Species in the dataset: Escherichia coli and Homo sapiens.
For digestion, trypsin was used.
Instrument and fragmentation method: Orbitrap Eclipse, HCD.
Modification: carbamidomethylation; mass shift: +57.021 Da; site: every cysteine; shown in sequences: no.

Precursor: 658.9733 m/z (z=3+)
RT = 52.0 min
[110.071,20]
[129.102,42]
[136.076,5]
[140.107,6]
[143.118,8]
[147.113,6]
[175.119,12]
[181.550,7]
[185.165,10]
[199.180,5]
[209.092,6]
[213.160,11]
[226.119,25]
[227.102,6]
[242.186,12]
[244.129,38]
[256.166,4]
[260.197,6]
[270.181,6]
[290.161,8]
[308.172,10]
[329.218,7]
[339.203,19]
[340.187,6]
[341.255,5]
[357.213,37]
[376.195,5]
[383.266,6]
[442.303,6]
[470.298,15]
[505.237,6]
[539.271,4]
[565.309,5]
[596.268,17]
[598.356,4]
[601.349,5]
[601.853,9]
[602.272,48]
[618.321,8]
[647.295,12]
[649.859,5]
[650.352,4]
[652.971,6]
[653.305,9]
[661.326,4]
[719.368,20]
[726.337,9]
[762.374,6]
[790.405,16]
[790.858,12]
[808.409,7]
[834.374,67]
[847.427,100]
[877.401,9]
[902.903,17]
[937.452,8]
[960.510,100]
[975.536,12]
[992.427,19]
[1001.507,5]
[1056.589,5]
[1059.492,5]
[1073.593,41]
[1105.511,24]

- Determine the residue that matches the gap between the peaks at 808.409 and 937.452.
  Gap: 129.043 | Match: glutamate (E) | Residue mass: 129.043

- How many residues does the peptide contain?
  It has 16 residues.

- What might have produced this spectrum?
  1) GLHSENREDEGWQVYR, probability 99%

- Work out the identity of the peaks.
  110.071 is H immonium, 136.076 is Y immonium, 143.118 is a_2+, 175.119 is y_1+, 290.161 is b_3-H2O+, 308.172 is b_3+, 376.195 is y_5++, 565.309 is y_4+, 602.272 is y_14+++, 652.971 is prec-H2O+++, 653.305 is prec-H2O+++ isotope, 726.337 is y_11++, 790.858 is y_12++, 808.409 is y_6+, 834.374 is y_13++, 902.903 is y_14++, 937.452 is y_7+
Probable co-eluting peptide: DKILGATIENSR/2 at m/z 658.86, with 244.129 is b_2+, 357.213 is b_3+, 470.298 is b_4+, 505.237 is y_4+, 598.356 is b_6+, 618.321 is y_5+, 719.368 is y_6+, 790.405 is y_7+, 847.427 is y_8+, 960.510 is y_9+, 1073.593 is y_10+